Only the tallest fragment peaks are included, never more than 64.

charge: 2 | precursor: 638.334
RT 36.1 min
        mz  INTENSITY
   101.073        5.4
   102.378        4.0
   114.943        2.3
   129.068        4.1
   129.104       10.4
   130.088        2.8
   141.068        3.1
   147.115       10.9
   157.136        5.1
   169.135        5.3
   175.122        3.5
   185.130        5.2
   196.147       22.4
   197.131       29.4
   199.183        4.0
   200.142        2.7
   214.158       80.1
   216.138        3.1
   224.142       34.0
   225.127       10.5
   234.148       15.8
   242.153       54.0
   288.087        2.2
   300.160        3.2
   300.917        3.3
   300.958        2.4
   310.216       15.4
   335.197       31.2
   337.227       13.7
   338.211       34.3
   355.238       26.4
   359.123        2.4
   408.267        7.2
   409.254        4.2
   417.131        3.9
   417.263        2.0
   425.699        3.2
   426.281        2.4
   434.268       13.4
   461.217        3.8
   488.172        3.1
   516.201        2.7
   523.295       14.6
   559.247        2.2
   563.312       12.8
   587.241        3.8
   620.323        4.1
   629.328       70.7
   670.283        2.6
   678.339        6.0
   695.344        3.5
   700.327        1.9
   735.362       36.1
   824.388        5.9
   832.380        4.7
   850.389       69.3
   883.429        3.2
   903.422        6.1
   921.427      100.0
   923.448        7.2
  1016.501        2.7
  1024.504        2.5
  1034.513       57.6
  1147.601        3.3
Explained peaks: 147.12 y1 +K, 234.15 y2 +S, 335.20 y3 +T, 434.27 y4 +V, 563.31 y5 +E, 678.34 y6 +D, 735.36 y7 +G, 850.39 y8 +D, 425.70 y8^2+, 921.43 y9 +A, 461.22 y9^2+, 1034.51 y10 +I, 1147.60 y11 +L, 242.15 b2 +QL, 355.24 b3 +I, 426.28 b4 +A, 129.10 y1-H2O, 130.09 y1-NH3, 216.14 y2-H2O, 832.38 y8-H2O, 903.42 y9-H2O, 1016.50 y10-H2O, 224.14 b2-H2O, 225.13 b2-NH3, 337.23 b3-H2O, 338.21 b3-NH3, 408.27 b4-H2O, 409.25 b4-NH3, 523.30 b5-H2O, 695.34 b7-H2O, 824.39 b8-H2O, 1024.50 b10-H2O, 101.07 a1, 214.16 a2, 629.33 precursor-H2O^2+, 157.14 int IA-CO, 185.13 int IA, 288.09 int DGD, 300.16 int IAD, 359.12 int ADGD, 417.13 int DGDE
Peptide call: QLIADGDEVTSK
Conf.: 0.99
Calculated monoisotopic mass: 1274.6354 Da
Matched intensity: 85%
Backbone bonds with an ion: 11 of 11
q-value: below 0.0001
Order not fixed by the main ion series: none

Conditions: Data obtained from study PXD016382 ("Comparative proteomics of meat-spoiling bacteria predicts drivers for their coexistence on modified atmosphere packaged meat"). Peptides were produced with trypsin as the protease. Tandem mass spectra were obtained on Q Exactive HF-X by means of HCD fragmentation.